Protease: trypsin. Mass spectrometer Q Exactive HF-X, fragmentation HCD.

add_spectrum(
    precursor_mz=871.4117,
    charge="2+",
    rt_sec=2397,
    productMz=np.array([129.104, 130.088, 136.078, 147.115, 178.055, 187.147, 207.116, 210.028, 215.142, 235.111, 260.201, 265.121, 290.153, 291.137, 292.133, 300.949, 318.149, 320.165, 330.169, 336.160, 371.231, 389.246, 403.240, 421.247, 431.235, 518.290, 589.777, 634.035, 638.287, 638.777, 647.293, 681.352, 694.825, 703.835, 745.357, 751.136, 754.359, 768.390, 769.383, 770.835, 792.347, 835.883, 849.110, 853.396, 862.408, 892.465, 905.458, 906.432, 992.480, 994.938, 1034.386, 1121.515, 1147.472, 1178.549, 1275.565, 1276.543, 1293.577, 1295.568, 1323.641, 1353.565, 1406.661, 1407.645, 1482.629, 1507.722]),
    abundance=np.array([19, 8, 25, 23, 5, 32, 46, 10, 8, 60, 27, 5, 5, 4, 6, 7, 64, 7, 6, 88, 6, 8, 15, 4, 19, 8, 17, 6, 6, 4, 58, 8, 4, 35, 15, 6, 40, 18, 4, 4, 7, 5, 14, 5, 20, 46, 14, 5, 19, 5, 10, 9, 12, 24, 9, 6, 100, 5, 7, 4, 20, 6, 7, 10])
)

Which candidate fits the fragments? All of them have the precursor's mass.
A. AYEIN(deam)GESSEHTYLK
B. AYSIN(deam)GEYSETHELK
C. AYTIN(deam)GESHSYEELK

Option C, AYTIN(deam)GESHSYEELK. b and y ions that find a matching peak: 6 for A, 8 for B and 20 for C.

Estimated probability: 99%
Explained peaks: 147.115 is y(1) +K; 260.201 is y(2) +L; 389.246 is y(3) +E; 518.290 is y(4) +E; 681.352 is y(5) +Y; 768.390 is y(6) +S; 905.458 is y(7) +H; 992.480 is y(8) +S; 1121.515 is y(9) +E; 1178.549 is y(10) +G; 589.777 is y(10)^2+; 1293.577 is y(11) +N(deam); 647.293 is y(11)^2+; 1406.661 is y(12) +I; 703.835 is y(12)^2+; 1507.722 is y(13) +T; 754.359 is y(13)^2+; 835.883 is y(14)^2+ +Y; 235.111 is b(2) +AY; 336.160 is b(3) +T; 1353.565 is b(12); 1482.629 is b(13) +E; 129.104 is y(1)-18; 130.088 is y(1)-17; 371.231 is y(3)-18; 1275.565 is y(11)-18; 1276.543 is y(11)-17; 638.287 is y(11)-18^2+; 638.777 is y(11)-17^2+; 694.825 is y(12)-18^2+; 745.357 is y(13)-18^2+; 318.149 is b(3)-18; 431.235 is b(4)-18; 207.116 is a(2); 862.408 is parent-18^2+; 187.147 is internal TI-28; 215.142 is internal TI; 265.121 is internal YT; 330.169 is internal TIN(deam); 136.078 is immonium Y